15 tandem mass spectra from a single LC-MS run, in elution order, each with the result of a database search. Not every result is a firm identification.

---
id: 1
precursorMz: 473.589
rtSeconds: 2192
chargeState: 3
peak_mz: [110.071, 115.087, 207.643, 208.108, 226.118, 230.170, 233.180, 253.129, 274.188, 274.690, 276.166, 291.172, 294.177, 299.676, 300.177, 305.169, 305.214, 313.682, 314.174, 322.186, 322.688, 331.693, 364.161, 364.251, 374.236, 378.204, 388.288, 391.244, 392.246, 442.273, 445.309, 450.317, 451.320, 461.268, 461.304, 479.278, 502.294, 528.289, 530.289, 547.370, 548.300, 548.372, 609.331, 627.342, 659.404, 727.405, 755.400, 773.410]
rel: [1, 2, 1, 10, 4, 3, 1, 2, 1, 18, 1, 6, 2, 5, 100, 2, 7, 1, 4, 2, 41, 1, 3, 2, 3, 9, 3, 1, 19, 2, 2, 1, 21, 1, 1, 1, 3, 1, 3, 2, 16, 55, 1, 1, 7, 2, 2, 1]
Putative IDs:
1) (tmtpro)-SSS(ph)PQPK(tmtpro), 98%
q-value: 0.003
Peak identities: 451.320 [y1] | 548.372 [y2] | 274.690 [y2++] | 392.246 [b1] | 479.278 [b2] | 659.404 [y3-NH3] | 461.268 [b2-H2O] | 548.300 [b3-H3PO4] | 773.410 [b5-H3PO4] | 364.251 [a1] | 305.214 [intact tag]

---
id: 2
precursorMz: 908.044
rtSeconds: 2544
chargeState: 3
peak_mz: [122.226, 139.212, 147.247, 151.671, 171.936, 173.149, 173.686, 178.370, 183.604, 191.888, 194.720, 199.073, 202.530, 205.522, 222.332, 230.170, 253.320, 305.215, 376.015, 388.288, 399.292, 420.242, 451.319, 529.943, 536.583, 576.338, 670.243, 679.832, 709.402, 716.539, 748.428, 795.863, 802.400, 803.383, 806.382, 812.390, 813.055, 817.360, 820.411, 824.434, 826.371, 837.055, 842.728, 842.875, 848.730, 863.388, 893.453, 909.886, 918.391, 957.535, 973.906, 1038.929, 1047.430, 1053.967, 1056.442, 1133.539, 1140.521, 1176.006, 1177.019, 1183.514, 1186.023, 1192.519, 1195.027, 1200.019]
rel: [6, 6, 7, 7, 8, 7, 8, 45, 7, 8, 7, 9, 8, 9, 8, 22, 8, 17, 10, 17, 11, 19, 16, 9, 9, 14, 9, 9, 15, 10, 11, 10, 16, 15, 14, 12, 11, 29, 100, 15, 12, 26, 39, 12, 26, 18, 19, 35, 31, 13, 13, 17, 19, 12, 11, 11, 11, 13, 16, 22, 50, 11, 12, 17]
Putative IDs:
1) (tmtpro)-DREDSPERC(cam)S(ph)DS(ph)DEEK(tmtpro), 65%
2) (tmtpro)-DREDS(ph)PERC(cam)SDS(ph)DEEK(tmtpro), 35%
The site of the modification is ambiguous.
Peak identities (top candidate): 451.319 [y1] | 709.402 [y3] | 824.434 [y4] | 420.242 [b1] | 576.338 [b2] | 820.411 [b4] | 1133.539 [b7] | 893.453 [y5-H3PO4] | 802.400 [b4-H2O] | 803.383 [b4-NH3] | 817.360 [b11-H3PO4++] | 305.215 [intact tag]

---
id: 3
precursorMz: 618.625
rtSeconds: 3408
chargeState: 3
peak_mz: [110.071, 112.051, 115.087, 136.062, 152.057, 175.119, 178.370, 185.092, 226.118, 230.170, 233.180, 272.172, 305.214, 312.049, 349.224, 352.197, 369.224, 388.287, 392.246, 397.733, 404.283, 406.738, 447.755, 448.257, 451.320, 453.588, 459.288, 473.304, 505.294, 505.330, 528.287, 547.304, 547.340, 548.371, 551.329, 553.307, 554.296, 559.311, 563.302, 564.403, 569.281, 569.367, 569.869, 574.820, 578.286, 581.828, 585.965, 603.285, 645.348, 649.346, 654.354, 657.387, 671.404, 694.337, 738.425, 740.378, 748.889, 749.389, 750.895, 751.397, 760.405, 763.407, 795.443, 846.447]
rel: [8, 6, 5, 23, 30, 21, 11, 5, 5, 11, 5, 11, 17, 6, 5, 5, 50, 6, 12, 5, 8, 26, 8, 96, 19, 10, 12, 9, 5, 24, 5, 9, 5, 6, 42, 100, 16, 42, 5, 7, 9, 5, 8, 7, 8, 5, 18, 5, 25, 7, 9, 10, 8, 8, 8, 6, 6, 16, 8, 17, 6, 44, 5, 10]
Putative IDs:
1) (tmtpro)-VRHDT(ph)PDLS(ph)PPR, 99%
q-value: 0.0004
Peak identities: 175.119 [y1] | 272.172 [y2] | 369.224 [y3] | 404.283 [b1] | 349.224 [b3++] | 406.738 [b4++] | 603.285 [b7++] | 352.197 [y3-NH3] | 551.329 [y5-H3PO4] | 763.407 [y7-H3PO4] | 795.443 [b4-NH3] | 397.733 [b4-H2O++] | 448.257 [b5-H3PO4++] | 554.296 [b7-H3PO4++] | 694.337 [b9-H3PO4++] | 585.965 [precursor-H3PO4+++] | 110.071 [immonium H] | 305.214 [intact tag]

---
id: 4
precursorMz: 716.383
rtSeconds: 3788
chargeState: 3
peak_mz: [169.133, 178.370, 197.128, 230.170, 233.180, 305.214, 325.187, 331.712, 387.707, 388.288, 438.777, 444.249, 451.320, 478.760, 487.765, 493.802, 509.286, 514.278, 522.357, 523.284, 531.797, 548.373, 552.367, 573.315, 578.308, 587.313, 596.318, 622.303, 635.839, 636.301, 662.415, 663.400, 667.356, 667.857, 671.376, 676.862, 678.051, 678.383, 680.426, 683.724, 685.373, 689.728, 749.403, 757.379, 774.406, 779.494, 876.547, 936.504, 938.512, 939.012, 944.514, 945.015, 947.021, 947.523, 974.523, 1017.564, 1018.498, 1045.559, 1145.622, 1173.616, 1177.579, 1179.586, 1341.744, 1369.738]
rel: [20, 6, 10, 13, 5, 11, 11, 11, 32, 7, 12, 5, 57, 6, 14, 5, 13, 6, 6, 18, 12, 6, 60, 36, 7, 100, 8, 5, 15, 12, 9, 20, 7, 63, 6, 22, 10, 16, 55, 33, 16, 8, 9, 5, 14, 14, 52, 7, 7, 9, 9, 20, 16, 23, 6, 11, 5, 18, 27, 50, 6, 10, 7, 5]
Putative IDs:
1) (tmtpro)-S(ph)REDLSAQPVQTK(tmtpro), 99%
Peak identities: 451.320 [y1] | 552.367 [y2] | 680.426 [y3] | 779.494 [y4] | 876.547 [y5] | 438.777 [y5++] | 636.301 [b8++] | 662.415 [y3-H2O] | 663.400 [y3-NH3] | 331.712 [y3-H2O++] | 493.802 [y6-H2O++] | 774.406 [b4-H3PO4] | 387.707 [b4-H3PO4++] | 444.249 [b5-H3PO4++] | 974.523 [b6-H3PO4] | 487.765 [b6-H3PO4++] | 1045.559 [b7-H3PO4] | 523.284 [b7-H3PO4++] | 1173.616 [b8-H3PO4] | 587.313 [b8-H3PO4++] | 635.839 [b9-H3PO4++] | 1369.738 [b10-H3PO4] | 685.373 [b10-H3PO4++] | 749.403 [b11-H3PO4++] | 683.724 [precursor-H3PO4+++] | 169.133 [int(PV-CO)] | 197.128 [int(PV)] | 325.187 [int(QPV)] | 305.214 [intact tag]

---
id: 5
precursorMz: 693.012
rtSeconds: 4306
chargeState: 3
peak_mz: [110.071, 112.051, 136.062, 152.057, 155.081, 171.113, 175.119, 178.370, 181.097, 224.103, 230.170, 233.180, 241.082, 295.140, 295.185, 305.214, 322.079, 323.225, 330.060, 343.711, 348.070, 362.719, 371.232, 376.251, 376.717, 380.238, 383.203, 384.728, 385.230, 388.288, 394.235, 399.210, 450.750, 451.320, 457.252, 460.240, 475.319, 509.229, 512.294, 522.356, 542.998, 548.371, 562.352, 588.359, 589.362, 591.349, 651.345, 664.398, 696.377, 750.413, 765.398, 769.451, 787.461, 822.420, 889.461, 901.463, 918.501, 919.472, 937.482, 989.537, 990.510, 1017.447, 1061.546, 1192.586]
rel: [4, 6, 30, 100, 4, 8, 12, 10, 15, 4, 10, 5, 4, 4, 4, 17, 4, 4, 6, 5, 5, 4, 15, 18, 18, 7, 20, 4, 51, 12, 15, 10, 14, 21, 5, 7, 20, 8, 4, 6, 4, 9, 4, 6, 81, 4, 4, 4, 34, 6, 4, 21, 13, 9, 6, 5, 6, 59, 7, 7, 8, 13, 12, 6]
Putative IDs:
1) (tmtpro)-AVNPTMAAPGS(ph)PSLSHR, 98%
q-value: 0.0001
Peak identities: 175.119 [y1] | 399.210 [y3] | 512.294 [y4] | 696.377 [y6] | 1017.447 [y9] | 509.229 [y9++] | 376.251 [b1] | 475.319 [b2] | 589.362 [b3] | 787.461 [b5] | 918.501 [b6] | 989.537 [b7] | 765.398 [y7-H3PO4] | 383.203 [y7-H3PO4++] | 822.420 [y8-H3PO4] | 919.472 [y9-H3PO4] | 460.240 [y9-H3PO4++] | 990.510 [y10-H3PO4] | 1061.546 [y11-H3PO4] | 1192.586 [y12-H3PO4] | 769.451 [b5-H2O] | 155.081 [int(PG)] | 322.079 [int(PGS(ph))] | 110.071 [immonium H] | 305.214 [intact tag]

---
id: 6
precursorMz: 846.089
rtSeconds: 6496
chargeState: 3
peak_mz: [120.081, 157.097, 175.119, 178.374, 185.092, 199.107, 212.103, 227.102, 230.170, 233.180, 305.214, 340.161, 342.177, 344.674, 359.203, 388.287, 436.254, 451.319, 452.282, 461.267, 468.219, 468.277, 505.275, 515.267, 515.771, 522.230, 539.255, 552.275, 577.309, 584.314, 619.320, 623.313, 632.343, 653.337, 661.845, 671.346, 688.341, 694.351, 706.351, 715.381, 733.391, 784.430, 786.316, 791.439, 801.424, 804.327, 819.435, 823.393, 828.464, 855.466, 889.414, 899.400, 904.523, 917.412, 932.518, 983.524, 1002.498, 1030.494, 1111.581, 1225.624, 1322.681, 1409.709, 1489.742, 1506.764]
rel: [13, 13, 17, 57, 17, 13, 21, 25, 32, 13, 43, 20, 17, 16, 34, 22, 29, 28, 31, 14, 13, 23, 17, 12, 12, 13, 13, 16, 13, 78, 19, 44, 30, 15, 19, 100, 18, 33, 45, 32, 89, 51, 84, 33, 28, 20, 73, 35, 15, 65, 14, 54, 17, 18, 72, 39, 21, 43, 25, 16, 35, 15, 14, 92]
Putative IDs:
1) (tmtpro)-MS(ph)GGSLIPSPNQQALSPQPSR, 99%
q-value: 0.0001
Peak identities: 175.119 [y1] | 359.203 [y3] | 584.314 [y5] | 671.346 [y6] | 784.430 [y7] | 855.466 [y8] | 983.524 [y9] | 1111.581 [y10] | 1225.624 [y11] | 1322.681 [y12] | 661.845 [y12++] | 1409.709 [y13] | 1506.764 [y14] | 436.254 [b1] | 804.327 [b5] | 917.412 [b6] | 1030.494 [b7] | 342.177 [y3-NH3] | 653.337 [y6-H2O] | 1489.742 [y14-NH3] | 801.424 [y15-H2O++] | 505.275 [b2-H3PO4] | 619.320 [b4-H3PO4] | 706.351 [b5-H3PO4] | 786.316 [b5-H2O] | 819.435 [b6-H3PO4] | 899.400 [b6-H2O] | 932.518 [b7-H3PO4] | 889.414 [a6] | 1002.498 [a7] | 157.097 [int(PS-CO)] | 185.092 [int(PS)] | 212.103 [int(PN)] | 340.161 [int(PNQ)] | 468.219 [int(PNQQ)] | 539.255 [int(PNQQA)] | 305.214 [intact tag]

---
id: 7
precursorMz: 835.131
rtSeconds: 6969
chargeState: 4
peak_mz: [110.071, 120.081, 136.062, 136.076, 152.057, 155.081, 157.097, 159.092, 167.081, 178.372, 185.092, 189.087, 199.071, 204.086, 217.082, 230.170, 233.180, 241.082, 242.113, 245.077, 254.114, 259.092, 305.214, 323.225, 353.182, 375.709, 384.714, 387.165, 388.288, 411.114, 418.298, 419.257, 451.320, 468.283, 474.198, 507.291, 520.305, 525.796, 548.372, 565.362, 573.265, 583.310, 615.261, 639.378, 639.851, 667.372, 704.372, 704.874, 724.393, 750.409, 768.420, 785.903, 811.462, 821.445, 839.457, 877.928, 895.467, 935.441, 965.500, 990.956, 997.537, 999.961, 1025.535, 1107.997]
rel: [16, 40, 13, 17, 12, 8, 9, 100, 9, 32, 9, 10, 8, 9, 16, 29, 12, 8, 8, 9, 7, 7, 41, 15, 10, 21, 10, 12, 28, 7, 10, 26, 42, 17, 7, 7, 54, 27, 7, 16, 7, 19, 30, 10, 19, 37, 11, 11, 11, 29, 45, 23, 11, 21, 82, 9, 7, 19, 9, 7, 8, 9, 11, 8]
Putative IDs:
1) (tmtpro)-NTFTAWSEEDS(ph)DYEIDDRDVNK(tmtpro), 99%
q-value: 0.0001
Peak identities: 451.320 [y1] | 565.362 [y2] | 468.283 [y5++] | 525.796 [y6++] | 583.310 [y7++] | 639.851 [y8++] | 704.372 [y9++] | 785.903 [y10++] | 419.257 [b1] | 520.305 [b2] | 667.372 [b3] | 768.420 [b4] | 839.457 [b5] | 1025.535 [b6] | 877.928 [y12-H3PO4++] | 935.441 [y13-H3PO4++] | 999.961 [y14-H3PO4++] | 1107.997 [y16-H3PO4++] | 750.409 [b4-H2O] | 821.445 [b5-H2O] | 639.378 [a3] | 811.462 [a5] | 997.537 [a6] | 189.087 [int(SE-CO)] | 199.071 [int(SE-H2O)] | 217.082 [int(SE)] | 241.082 [int(EE-H2O)] | 245.077 [int(ED)] | 259.092 [int(EE)] | 474.198 [int(AWSE)] | 120.081 [immonium F] | 136.076 [immonium Y] | 159.092 [immonium W] | 305.214 [intact tag] | 704.874 [y9++ M+1]

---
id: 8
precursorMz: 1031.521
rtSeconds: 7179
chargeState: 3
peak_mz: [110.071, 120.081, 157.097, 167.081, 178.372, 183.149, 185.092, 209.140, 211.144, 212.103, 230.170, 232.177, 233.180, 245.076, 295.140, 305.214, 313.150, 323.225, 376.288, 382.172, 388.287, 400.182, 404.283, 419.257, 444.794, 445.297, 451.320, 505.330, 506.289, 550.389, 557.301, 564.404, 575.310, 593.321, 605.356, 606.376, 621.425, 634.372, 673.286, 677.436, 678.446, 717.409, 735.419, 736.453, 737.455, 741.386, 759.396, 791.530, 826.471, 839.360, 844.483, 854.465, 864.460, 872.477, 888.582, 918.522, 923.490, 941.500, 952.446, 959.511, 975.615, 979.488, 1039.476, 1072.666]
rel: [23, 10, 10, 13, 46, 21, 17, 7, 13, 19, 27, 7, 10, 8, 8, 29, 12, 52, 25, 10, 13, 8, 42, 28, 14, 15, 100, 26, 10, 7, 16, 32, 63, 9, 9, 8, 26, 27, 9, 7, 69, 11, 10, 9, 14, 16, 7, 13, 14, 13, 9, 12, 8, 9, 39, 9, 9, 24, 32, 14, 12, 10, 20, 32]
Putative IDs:
1) (tmtpro)-NSS(ph)PSISPNTSFASDGSPSPLGGIK(tmtpro), 95%
Peak identities: 451.320 [y1] | 564.404 [y2] | 621.425 [y3] | 678.446 [y4] | 791.530 [y5] | 888.582 [y6] | 444.794 [y6++] | 975.615 [y7] | 1072.666 [y8] | 419.257 [b1] | 506.289 [b2] | 673.286 [b3] | 575.310 [b3-H3PO4] | 759.396 [b5-H3PO4] | 839.360 [b5-H2O] | 872.477 [b6-H3PO4] | 952.446 [b6-H2O] | 959.511 [b7-H3PO4] | 1039.476 [b7-H2O] | 157.097 [int(PS-CO)] | 167.081 [int(PS-H2O)] | 183.149 [int(PL-CO)] | 185.092 [int(PS)] | 211.144 [int(PL)] | 212.103 [int(PN)] | 295.140 [int(PNT-H2O)] | 313.150 [int(PNT)] | 400.182 [int(SPNT)] | 120.081 [immonium F] | 305.214 [intact tag] | 445.297 [y6++ M+1]

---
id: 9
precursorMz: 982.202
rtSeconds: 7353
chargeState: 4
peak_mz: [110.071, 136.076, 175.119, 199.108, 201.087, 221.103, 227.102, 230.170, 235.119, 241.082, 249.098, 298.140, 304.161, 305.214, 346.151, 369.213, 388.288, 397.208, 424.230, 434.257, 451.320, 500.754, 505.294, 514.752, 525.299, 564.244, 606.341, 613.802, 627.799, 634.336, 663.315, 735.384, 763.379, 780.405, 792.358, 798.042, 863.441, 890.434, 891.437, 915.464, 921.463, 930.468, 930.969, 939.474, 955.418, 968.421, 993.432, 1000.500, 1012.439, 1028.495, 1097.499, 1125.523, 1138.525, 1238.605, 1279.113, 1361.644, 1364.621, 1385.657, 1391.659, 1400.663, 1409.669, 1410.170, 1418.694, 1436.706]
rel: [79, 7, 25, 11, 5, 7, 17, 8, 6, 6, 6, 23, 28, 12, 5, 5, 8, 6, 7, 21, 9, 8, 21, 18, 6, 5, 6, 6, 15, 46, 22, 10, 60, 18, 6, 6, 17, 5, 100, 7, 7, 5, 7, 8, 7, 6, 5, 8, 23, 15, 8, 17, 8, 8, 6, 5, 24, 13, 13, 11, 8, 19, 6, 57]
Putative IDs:
1) (tmtpro)-EAEEQHPEAVNWEDRPST(ph)PTILGYEVMEER, 65%
2) (tmtpro)-EAEEQHPEAVNWEDRPS(ph)TPTILGYEVMEER, 30%
The site of the modification is ambiguous.
Peak identities (top candidate): 175.119 [y1] | 304.161 [y2] | 564.244 [y4] | 663.315 [y5] | 792.358 [y6] | 955.418 [y7] | 1012.439 [y8] | 1125.523 [y9] | 1238.605 [y10] | 1436.706 [y12] | 434.257 [b1] | 505.294 [b2] | 634.336 [b3] | 763.379 [b4] | 891.437 [b5] | 1028.495 [b6] | 514.752 [b6++] | 627.799 [b8++] | 1418.694 [y12-H2O] | 930.468 [y16-H3PO4++] | 1400.663 [y24-H3PO4++] | 606.341 [a3] | 735.384 [a4] | 863.441 [a5] | 1000.500 [a6] | 199.108 [int(PT)] | 201.087 [int(AE)] | 227.102 [int(PE)] | 235.119 [int(HP)] | 298.140 [int(PEA)] | 397.208 [int(PEAV)] | 110.071 [immonium H] | 136.076 [immonium Y] | 305.214 [intact tag] | 930.969 [y16-H3PO4++ M+1]

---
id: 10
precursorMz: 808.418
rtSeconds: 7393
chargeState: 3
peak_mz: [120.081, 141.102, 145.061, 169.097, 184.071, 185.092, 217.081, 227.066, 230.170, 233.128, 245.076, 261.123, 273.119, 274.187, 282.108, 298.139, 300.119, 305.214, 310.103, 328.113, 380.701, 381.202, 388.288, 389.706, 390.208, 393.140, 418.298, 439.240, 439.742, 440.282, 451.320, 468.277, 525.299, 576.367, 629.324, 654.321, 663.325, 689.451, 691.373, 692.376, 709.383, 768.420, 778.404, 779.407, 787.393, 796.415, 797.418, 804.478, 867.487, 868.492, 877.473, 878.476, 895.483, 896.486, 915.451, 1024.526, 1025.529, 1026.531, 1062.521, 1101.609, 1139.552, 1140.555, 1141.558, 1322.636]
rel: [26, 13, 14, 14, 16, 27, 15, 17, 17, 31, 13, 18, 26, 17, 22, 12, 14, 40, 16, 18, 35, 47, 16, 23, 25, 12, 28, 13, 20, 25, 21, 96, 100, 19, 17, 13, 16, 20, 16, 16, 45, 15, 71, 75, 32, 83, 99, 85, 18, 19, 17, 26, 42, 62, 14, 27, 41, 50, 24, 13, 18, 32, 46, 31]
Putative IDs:
1) (tmtpro)-ITGLDPAEPYFQGTPEEVR, 99%
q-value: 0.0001
Peak identities: 274.187 [y2] | 629.324 [y5] | 787.393 [y7] | 915.451 [y8] | 1062.521 [y9] | 1322.636 [y11] | 418.298 [b1] | 576.367 [b3] | 689.451 [b4] | 804.478 [b5] | 1101.609 [b8] | 120.081 [immonium F] | 305.214 [intact tag]

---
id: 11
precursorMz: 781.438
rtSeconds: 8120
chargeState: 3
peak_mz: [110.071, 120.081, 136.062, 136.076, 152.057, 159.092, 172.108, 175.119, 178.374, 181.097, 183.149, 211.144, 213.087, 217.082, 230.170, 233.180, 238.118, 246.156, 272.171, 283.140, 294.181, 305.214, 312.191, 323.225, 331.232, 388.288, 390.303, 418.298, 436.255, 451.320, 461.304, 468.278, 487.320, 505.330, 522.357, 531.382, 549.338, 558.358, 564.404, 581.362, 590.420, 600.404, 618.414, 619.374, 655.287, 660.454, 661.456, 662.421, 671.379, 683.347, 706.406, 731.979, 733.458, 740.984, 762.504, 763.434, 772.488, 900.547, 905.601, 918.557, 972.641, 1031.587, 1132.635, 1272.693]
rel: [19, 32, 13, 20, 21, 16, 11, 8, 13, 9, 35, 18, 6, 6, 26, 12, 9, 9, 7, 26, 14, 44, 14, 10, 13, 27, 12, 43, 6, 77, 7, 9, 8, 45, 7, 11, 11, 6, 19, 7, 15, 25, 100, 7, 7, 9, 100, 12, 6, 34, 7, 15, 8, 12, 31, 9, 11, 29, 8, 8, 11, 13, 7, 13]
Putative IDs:
1) (tmtpro)-ISLPGQMTGT(ph)PITPLK(tmtpro), 98%
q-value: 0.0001
Peak identities: 451.320 [y1] | 564.404 [y2] | 661.456 [y3] | 331.232 [y3++] | 762.504 [y4] | 972.641 [y6] | 418.298 [b1] | 505.330 [b2] | 618.414 [b3] | 772.488 [b5] | 900.547 [b6] | 1031.587 [b7] | 1132.635 [b8] | 487.320 [b2-H2O] | 600.404 [b3-H2O] | 1272.693 [b10-H3PO4] | 390.303 [a1] | 590.420 [a3] | 183.149 [int(LP-CO)] | 211.144 [int(LP)] | 283.140 [int(PGQ)] | 294.181 [int(PIT-H2O)] | 312.191 [int(PIT)] | 305.214 [intact tag]

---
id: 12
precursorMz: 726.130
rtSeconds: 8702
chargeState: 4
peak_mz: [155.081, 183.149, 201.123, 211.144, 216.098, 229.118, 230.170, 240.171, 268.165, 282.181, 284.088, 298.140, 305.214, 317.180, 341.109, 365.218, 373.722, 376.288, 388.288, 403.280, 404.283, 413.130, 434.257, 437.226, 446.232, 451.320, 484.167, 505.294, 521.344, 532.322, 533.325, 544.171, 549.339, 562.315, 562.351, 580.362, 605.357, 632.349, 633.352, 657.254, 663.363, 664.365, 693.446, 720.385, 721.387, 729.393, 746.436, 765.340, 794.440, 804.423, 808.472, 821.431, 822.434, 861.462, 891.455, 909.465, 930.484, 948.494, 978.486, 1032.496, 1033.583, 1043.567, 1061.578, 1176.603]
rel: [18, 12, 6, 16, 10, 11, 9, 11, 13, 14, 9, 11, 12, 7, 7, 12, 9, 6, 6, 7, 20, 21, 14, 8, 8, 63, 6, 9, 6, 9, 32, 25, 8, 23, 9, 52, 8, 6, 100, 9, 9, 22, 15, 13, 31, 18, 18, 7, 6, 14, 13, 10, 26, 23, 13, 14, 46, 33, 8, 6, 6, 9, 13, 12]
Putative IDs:
1) (tmtpro)-EAGALDSLPGIPLATS(ph)SEDLEK(tmtpro), 40%
2) (tmtpro)-EAGALDSLPGIPLATSS(ph)EDLEK(tmtpro), 35%
3) (tmtpro)-EAGALDSLPGIPLAT(ph)SSEDLEK(tmtpro), 25%
The site of the modification is ambiguous.
Peak identities (top candidate): 451.320 [y1] | 580.362 [y2] | 693.446 [y3] | 808.472 [y4] | 434.257 [b1] | 505.294 [b2] | 562.315 [b3] | 633.352 [b4] | 746.436 [b5] | 861.462 [b6] | 948.494 [b7] | 1061.578 [b8] | 562.351 [y2-H2O] | 930.484 [b7-H2O] | 1043.567 [b8-H2O] | 605.357 [a4] | 1033.583 [a8] | 155.081 [int(PG)] | 183.149 [int(LP-CO)] | 201.123 [int(SL)] | 211.144 [int(LP)] | 229.118 [int(LD)] | 268.165 [int(LPG)] | 282.181 [int(PLA)] | 365.218 [int(PGIP)] | 549.339 [int(PGIPLA)] | 305.214 [intact tag]

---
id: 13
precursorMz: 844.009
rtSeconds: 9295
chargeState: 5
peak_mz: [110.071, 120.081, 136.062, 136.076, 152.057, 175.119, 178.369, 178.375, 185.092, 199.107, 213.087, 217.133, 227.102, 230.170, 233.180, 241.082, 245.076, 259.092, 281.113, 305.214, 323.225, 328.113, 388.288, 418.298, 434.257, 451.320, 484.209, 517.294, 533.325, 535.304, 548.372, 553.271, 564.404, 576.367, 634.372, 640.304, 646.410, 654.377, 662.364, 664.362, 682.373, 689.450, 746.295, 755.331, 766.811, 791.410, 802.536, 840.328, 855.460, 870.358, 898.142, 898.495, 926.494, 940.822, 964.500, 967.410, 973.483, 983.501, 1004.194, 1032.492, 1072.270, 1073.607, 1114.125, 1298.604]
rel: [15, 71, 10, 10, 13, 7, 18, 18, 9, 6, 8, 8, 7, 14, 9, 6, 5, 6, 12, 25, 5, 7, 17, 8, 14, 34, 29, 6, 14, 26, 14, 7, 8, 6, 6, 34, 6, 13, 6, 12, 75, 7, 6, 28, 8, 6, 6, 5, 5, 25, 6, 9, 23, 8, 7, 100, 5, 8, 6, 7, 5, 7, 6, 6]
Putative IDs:
1) (tmtpro)-ETFPFPTTLDIDK(tmtpro)LHES(ph)EEAFIPDDSSQYR, 60%
2) (tmtpro)-ETFPFPT(ph)TLDIDK(tmtpro)LHESEEAFIPDDSSQYR, 15%
3) (tmtpro)-ETFPFPTT(ph)LDIDK(tmtpro)LHESEEAFIPDDSSQYR, 15%
The site of the modification is ambiguous.
Peak identities (top candidate): 175.119 [y1] | 553.271 [y4] | 640.304 [y5] | 755.331 [y6] | 870.358 [y7] | 967.410 [y8] | 484.209 [y8++] | 1298.604 [y11] | 434.257 [b1] | 535.304 [b2] | 682.373 [b3] | 926.494 [b5] | 1114.125 [b14++] | 973.483 [b19+++] | 517.294 [b2-H2O] | 664.362 [b3-H2O] | 654.377 [a3] | 898.495 [a5] | 185.092 [int(PD-CO)] | 199.107 [int(PT)] | 213.087 [int(PD)] | 241.082 [int(EE-H2O)] | 259.092 [int(EE)] | 328.113 [int(PDD)] | 110.071 [immonium H] | 120.081 [immonium F] | 136.076 [immonium Y] | 305.214 [intact tag]

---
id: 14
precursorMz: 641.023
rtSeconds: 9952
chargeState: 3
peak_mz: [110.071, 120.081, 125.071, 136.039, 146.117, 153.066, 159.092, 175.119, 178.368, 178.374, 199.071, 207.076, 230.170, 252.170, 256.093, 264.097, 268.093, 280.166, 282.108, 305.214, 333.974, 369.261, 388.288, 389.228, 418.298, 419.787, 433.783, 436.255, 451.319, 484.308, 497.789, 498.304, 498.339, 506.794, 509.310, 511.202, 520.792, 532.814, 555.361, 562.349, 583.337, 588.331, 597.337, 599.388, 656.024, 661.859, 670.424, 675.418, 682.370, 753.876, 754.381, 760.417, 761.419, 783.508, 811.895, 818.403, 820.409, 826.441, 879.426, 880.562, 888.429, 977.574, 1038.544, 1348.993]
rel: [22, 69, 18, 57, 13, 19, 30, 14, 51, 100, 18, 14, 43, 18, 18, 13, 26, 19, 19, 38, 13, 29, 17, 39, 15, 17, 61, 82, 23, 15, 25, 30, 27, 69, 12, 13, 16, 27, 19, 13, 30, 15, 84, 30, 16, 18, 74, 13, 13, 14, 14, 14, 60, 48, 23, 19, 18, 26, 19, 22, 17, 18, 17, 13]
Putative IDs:
1) (tmtpro)-MPLDLS(ph)PLATPIIR, 99%
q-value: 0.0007
Peak identities: 175.119 [y1] | 498.339 [y4] | 599.388 [y5] | 670.424 [y6] | 783.508 [y7] | 880.562 [y8] | 436.255 [b1] | 761.419 [b4] | 305.214 [intact tag]

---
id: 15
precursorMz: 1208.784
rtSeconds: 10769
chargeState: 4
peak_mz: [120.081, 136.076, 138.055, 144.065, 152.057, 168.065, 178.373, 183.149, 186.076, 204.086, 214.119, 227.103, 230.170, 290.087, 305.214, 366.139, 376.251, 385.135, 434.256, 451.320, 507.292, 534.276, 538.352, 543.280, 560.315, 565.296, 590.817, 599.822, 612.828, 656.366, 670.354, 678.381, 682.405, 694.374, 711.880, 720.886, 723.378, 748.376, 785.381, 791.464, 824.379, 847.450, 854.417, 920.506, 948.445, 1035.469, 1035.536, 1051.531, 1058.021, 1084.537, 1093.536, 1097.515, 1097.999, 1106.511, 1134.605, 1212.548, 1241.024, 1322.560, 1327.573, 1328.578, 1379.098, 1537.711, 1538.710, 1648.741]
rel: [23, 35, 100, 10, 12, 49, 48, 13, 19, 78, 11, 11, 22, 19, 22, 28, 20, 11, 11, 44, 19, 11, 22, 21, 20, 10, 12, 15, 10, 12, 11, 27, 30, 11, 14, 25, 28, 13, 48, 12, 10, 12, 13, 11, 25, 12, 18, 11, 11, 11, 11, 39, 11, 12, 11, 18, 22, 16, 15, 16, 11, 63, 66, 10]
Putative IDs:
1) (tmtpro)-AMYDYSAQDEDEVS(ph)FRDGDYIVNVQPIDDGWMYGTVQR, 85%
2) anything else, 15%
Peak identities: 560.315 [y5] | 723.378 [y6] | 854.417 [y7] | 1097.515 [y9] | 1212.548 [y10] | 1327.573 [y11] | 1537.711 [y13] | 376.251 [b1] | 507.292 [b2] | 670.354 [b3] | 785.381 [b4] | 948.445 [b5] | 1035.469 [b6] | 1106.511 [b7] | 1648.741 [y14-NH3] | 824.379 [y14-H2O++] | 1241.024 [b19-H3PO4++] | 1322.560 [b20-H3PO4++] | 1379.098 [b21-H3PO4++] | 120.081 [immonium F] | 136.076 [immonium Y] | 305.214 [intact tag] | 1328.578 [y11 M+1] | 1538.710 [y13 M+1]

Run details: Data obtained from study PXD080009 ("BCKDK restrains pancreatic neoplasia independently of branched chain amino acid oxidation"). The biological material was derived from Mus musculus. Conditions of this sample: material: pancreas tissue; extract: phosphopeptide enrichment (Fe-NTA). Proteolysis: trypsin. Fragmentation by HCD; spectra measured on Orbitrap Fusion Lumos.